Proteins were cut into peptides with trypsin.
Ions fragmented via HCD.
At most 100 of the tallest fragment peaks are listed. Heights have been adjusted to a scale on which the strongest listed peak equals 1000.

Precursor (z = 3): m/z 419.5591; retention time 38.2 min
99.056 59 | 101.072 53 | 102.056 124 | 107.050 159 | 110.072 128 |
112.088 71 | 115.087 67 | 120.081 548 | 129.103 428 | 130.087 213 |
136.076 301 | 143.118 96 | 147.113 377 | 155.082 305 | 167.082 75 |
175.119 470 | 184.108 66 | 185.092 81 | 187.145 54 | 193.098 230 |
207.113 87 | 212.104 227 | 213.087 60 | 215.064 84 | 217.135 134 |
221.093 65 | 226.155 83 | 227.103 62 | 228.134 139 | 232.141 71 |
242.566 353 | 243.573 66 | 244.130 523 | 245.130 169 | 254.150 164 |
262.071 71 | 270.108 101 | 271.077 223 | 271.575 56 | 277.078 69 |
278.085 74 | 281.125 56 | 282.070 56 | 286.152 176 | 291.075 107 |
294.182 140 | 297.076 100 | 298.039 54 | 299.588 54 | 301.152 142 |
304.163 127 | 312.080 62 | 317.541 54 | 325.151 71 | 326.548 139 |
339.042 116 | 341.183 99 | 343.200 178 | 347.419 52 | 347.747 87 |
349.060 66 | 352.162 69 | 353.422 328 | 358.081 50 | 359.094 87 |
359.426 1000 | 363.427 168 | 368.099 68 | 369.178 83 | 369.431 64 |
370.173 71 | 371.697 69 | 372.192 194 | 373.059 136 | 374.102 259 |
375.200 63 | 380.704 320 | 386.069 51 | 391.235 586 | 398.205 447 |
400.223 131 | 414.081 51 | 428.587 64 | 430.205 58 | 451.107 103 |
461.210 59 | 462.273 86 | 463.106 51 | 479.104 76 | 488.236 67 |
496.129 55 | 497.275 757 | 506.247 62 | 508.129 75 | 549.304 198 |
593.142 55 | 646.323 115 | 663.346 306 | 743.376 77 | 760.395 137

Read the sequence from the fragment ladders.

The precursor sits at m/z 419.5591 with charge 3+, so the neutral mass is 1255.655 Da.

y series, read from the C-terminus, beginning at water plus a proton (19.018):
y1 147.113: +128.095 = K
y2 294.182: +147.069 = F
y3 391.235: +97.053 = P
y4 462.273: +71.038 = A
y5 549.304: +87.031 = S
y6 663.346: +114.042 = N
y7 760.395: +97.049 = P
Taking the last y ion from MH+ leaves 496.27 = residues not identified by this step

Take a proton (1.007) as the start and read the b series from the N-terminus:
b2 244.130: +243.123 = a gap that fits D + K, or R + S (order open)
b3 341.183: +97.053 = P
b4 398.205: +57.022 = G
b5 497.275: +99.070 = V

What the steps support is [gap 243.123]PGVPNSAPFK; they leave the rest open.

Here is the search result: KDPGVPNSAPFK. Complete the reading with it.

243.123 = KD (calculated 243.122)
Calculated mass 1255.656 Da; observed 1255.655 Da.

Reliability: 0.99
Annotated peaks:
120.081 imm. F
129.103 y1-H2O
130.087 y1-NH3
147.113 y1
227.103 b2-NH3
244.130 b2
254.150 PGV internal
270.108 DPG internal
294.182 y2
341.183 b3
369.178 DPGV internal
370.173 PNSA internal
371.697 y7-H2O^2
372.192 y7-NH3^2
380.704 y7^2
391.235 y3
398.205 b4
462.273 y4
497.275 b5
549.304 y5
646.323 y6-NH3
663.346 y6
743.376 y7-NH3
760.395 y7